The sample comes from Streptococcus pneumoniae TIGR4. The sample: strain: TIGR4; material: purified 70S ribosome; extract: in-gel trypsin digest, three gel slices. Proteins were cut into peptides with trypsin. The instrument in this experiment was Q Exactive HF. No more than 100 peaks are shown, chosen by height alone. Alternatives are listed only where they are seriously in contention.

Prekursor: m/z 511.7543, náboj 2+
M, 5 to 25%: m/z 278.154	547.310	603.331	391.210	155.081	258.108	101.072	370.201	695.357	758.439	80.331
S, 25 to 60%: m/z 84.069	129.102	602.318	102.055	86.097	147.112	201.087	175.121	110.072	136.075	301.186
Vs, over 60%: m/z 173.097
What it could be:
* AEGAM(ox)GLVMK (high, 85%)
Mods: oxidation on M5; Calculated mass: 1021.4936 Da; Matched intensity: 34%; Cleavages seen: 4 of 9; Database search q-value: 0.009; Neutral mass: 1021.494 Da; Order taken from the database: A1-E2, A4-V8
Peaks accounted for: 129.102: y1-H2O, 102.055: imm E, 86.097: imm L/I, 147.112: y1, 201.087: b2, 278.154: y2, 258.108: b3